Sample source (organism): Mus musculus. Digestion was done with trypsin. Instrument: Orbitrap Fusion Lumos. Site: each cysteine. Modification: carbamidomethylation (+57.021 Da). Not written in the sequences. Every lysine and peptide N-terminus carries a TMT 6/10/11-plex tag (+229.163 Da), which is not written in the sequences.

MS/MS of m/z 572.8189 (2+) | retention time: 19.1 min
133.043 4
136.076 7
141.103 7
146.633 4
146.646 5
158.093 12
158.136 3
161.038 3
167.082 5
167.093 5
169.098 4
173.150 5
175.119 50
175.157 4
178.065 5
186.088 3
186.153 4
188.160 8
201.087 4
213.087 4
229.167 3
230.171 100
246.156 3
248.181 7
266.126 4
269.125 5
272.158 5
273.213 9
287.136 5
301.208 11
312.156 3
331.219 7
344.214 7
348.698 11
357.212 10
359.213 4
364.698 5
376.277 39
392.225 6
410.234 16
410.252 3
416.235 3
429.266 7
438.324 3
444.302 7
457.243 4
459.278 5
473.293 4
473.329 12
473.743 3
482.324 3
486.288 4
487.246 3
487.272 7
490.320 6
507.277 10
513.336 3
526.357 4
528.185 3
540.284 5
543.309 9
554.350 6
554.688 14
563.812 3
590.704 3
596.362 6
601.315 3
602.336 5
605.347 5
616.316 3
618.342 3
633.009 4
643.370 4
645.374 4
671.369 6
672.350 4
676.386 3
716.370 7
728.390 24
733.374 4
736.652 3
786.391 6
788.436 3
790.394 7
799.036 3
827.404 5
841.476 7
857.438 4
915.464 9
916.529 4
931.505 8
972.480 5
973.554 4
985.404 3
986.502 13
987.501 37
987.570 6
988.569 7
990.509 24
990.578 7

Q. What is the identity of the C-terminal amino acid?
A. Arginine (R).

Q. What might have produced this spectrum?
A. AQGGQGLER, probability 0.99

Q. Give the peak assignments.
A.
m/z 175.12: y(1) +R
m/z 716.37: y(7)
m/z 301.21: b(1) +A
m/z 429.27: b(2) +Q
m/z 486.29: b(3) +G
m/z 543.31: b(4) +G
m/z 671.37: b(5) +Q
m/z 728.39: b(6) +G
m/z 841.48: b(7) +L
m/z 158.09: y(1)-NH3
m/z 287.14: y(2)-NH3
m/z 457.24: y(4)-NH3
m/z 827.40: y(8)-NH3
m/z 273.21: a(1)
m/z 643.37: a(5)
m/z 563.81: p-H2O 2+
m/z 230.17: intact tag

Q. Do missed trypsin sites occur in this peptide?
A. Count: 0.

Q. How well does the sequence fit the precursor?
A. The calculated m/z is 572.8172, so the error is +2.9 ppm.

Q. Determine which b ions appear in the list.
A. b1, b2, b3, b4, b5, b6 and b7.

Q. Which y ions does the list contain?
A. y1 and y7.